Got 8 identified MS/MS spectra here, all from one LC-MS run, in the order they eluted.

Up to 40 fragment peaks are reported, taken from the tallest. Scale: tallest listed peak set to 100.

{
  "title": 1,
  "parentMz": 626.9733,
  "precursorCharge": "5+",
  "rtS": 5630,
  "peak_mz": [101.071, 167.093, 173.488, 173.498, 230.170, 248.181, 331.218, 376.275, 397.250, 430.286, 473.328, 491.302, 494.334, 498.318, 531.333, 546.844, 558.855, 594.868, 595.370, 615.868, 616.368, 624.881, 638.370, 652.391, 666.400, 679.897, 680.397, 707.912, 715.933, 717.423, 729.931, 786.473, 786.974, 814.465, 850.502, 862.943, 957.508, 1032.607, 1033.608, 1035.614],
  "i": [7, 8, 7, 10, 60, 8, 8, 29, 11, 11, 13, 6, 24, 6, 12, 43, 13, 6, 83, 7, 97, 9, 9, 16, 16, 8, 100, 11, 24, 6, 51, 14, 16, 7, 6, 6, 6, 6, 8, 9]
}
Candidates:
  [+229.1629]-TVTVK[+229.1629]EDQVLQQNPPK[+229.1629]FDK[+229.1629] | 99%
Molecular formula: C130[13C]16H240N30[15N]4O40 | Explained intensity: 80% | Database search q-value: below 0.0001 | Precursor neutral mass: 3129.830 Da
Interpreted peaks:
ion	m/z
b8++	680.397
b7++	616.368
y6++	595.370
intact tag	230.170
b9++	729.931
y5++	546.844
y1	376.275
b5++	494.334
b10++ isotope	786.974
y7++	652.391
b10++	786.473
b6++	558.855
b3	531.333
b2	430.286
y8-NH3++	707.912
y6+++	397.250
y3	638.370
b1	331.218
PPK[+229.1629]FD internal	814.465
immonium Q	101.071
b11++	850.502
y4++	498.318
y2	491.302

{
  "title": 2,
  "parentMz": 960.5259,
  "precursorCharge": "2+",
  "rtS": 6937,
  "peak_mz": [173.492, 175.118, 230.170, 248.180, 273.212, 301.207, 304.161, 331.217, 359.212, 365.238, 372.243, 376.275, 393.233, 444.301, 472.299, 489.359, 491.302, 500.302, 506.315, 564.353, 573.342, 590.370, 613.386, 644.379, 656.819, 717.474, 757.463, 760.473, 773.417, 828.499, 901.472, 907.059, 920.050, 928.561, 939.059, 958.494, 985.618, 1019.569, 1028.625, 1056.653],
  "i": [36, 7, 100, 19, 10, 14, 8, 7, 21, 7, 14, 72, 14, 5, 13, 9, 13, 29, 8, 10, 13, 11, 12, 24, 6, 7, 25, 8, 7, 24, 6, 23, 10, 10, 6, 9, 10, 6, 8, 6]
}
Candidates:
  [+229.1629]-AAQLC[+57.0215]GAGMAAVVDK[+229.1629] | 99%
Molecular formula: C76[13C]8H144N20[15N]2O24S2 | Explained intensity: 50% | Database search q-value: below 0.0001 | Precursor neutral mass: 1919.037 Da
Interpreted peaks:
ion	m/z
intact tag	230.170
y1	376.275
b3	500.302
b1	301.207
b2	372.243
y2	491.302
y3-NH3	573.342
b4	613.386
y3	590.370
a1	273.212
b8	958.494
y5	760.473
b5	773.417
b7	901.472
y8	1019.569

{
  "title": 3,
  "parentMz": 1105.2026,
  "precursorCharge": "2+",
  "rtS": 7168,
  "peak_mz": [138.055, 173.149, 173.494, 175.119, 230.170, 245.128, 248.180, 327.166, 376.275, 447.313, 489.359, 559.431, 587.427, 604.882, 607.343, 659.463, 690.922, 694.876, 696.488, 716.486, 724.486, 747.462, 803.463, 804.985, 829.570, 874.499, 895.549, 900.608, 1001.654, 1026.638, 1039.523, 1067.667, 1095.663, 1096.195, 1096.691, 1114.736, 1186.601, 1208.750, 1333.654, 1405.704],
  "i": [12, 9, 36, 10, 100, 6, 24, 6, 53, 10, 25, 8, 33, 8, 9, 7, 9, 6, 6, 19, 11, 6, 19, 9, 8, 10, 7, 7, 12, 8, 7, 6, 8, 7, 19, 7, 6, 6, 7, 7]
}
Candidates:
  [+229.1629]-K[+229.1629]HGNTVLTALGGILK[+229.1629] | 99%
Molecular formula: C92[13C]12H180N23[15N]3O25 | Explained intensity: 65% | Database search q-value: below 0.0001 | Precursor neutral mass: 2208.391 Da
Interpreted peaks:
ion	m/z
intact tag	230.170
y1	376.275
b1	587.427
y2	489.359
parent-NH3++	1096.691
y5	716.486
y8	1001.654
b2	724.486
b9++	690.922
b7++	604.882
a1	559.431
b6	1095.663
y6	829.570
y4	659.463
y9	1114.736
b4	895.549
parent-H2O++	1096.195
y7	900.608
b7	1208.750
a6	1067.667
a2	696.488
b10++	747.462

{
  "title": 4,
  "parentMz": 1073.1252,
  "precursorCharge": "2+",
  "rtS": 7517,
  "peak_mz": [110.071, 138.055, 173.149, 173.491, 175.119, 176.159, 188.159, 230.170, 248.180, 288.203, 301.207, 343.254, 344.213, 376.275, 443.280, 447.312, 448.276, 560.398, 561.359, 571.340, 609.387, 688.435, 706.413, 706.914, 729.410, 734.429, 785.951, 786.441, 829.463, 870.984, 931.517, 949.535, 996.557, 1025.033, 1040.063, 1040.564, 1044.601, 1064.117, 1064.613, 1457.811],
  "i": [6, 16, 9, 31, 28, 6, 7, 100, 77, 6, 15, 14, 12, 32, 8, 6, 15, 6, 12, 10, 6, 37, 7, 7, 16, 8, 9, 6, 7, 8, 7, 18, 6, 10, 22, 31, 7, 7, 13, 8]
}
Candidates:
  [+229.1629]-LYIDSYEK[+229.1629]DLAK[+229.1629] | 90%
Molecular formula: C91[13C]12H164N17[15N]3O28 | Explained intensity: 31% | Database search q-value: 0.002 | Precursor neutral mass: 2144.236 Da
Interpreted peaks:
ion	m/z
intact tag	230.170
y1	376.275
b1	343.254
parent-NH3++	1064.613
b4	734.429
y8++ isotope	706.914
parent-H2O++	1064.117
y8++	706.413
y2	447.312
y3	560.398

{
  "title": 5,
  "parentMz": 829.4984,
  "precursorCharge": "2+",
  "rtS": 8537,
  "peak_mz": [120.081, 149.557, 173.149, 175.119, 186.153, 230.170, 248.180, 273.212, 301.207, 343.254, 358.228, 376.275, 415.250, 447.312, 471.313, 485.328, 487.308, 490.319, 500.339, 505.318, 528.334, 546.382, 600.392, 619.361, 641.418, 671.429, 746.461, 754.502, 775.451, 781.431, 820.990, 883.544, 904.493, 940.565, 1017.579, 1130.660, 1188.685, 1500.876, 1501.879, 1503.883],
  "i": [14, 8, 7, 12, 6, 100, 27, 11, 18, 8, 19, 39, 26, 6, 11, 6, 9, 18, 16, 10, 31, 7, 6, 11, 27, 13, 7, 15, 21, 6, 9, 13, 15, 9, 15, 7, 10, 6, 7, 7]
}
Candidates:
  [+229.1629]-ANLLLEGVENK[+229.1629] | 99%
Molecular formula: C68[13C]8H130N16[15N]2O22 | Explained intensity: 65% | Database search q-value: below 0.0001 | Protein's organism: Sus scrofa | Precursor neutral mass: 1656.982 Da
Interpreted peaks:
ion	m/z
intact tag	230.170
y1	376.275
b3	528.334
b4	641.418
b2	415.250
y5	775.451
b1	301.207
y2	490.319
a3	500.339
b5	754.502
y6	904.493
y7	1017.579
b6	883.544
y3	619.361
a1	273.212
parent-NH3++	820.990
b7	940.565
y8	1130.660

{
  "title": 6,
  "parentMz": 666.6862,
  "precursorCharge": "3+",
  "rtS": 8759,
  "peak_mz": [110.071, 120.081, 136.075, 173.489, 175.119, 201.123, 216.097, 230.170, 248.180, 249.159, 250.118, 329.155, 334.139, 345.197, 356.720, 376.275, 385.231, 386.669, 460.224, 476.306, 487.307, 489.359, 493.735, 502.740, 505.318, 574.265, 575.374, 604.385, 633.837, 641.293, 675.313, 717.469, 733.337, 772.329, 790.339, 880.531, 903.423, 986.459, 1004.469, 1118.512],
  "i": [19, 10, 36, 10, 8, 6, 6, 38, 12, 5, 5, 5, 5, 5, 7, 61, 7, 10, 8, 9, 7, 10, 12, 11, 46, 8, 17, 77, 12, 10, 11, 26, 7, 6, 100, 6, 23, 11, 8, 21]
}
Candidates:
  [+229.1629]-DDGGTDITNYIVEK[+229.1629] | 99%
Molecular formula: C81[13C]8H142N18[15N]2O31 | Explained intensity: 72% | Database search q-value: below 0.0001 | Precursor neutral mass: 1997.037 Da
Interpreted peaks:
ion	m/z
b6	790.339
y3	604.385
y1	376.275
y2	505.318
intact tag	230.170
immonium Y	136.075
y4	717.469
b7	903.423
b9	1118.512
b8-H2O	986.459
b5	675.313
b2	460.224
b8	1004.469
b4	574.265
y2-H2O	487.307
y5	880.531
b6-H2O	772.329
TN internal	216.097
b1	345.197

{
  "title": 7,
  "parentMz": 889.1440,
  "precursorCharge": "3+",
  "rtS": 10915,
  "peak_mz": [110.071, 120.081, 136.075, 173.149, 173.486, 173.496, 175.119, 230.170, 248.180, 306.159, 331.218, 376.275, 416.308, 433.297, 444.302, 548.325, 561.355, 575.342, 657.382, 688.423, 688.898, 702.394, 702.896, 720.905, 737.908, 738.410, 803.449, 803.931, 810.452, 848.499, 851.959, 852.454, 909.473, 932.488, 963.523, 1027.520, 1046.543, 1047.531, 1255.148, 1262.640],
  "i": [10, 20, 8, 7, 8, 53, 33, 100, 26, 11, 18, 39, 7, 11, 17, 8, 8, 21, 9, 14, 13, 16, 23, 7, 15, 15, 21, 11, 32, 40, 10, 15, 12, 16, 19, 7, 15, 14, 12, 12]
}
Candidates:
  [+229.1629]-TLMLNEDK[+229.1629]PSDDFSVVLQR | 99%
Molecular formula: C111[13C]8H195N27[15N]2O37S | Explained intensity: 54% | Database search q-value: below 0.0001 | Protein's organism: Sus scrofa | Precursor neutral mass: 2664.410 Da
Interpreted peaks:
ion	m/z
intact tag	230.170
y7	848.499
y1	175.119
y12++	810.452
b3	575.342
immonium F	120.081
y8	963.523
b1	331.218
b2	444.302
y14++	932.488
b11++ isotope	852.454
b7	1046.543
b4	688.423
b12++	909.473
y11	1262.640
b11++	851.959
DK[+229.1629]PS internal	657.382
a2	416.308

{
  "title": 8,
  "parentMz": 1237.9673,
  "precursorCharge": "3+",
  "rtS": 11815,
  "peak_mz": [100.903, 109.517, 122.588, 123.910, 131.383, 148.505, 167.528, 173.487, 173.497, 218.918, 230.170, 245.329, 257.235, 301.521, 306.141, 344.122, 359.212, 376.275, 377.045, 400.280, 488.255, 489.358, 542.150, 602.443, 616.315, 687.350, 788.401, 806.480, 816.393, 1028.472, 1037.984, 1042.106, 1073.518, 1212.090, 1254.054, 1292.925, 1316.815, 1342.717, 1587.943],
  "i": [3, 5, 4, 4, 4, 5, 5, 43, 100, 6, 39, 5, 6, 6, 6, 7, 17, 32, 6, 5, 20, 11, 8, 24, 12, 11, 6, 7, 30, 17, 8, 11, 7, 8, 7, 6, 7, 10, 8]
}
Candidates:
  [+229.1629]-EEQAEPDGTEEADK[+229.1629]SAYLMGLNSADLLK[+229.1629] | 90%
Molecular formula: C151[13C]12H262N35[15N]3O57S | Explained intensity: 46% | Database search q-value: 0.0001 | Precursor neutral mass: 3710.880 Da
Interpreted peaks:
ion	m/z
intact tag	230.170
y1	376.275
b5	816.393
y3	602.443
b2	488.255
b7	1028.472
b1	359.212
b3	616.315
y2	489.358
b4	687.350
y21++	1342.717
b15++	1037.984
b16++	1073.518
a5	788.401

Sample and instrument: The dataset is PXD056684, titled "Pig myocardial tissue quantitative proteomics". The specimen is from Sus scrofa domesticus. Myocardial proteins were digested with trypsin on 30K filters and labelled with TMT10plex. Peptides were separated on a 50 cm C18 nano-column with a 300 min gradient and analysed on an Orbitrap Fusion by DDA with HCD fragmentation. Experimental condition: strain: Large White; material: myocardial tissue. Digestion enzyme: trypsin. Recorded with HCD fragmentation (instrument: Orbitrap Fusion).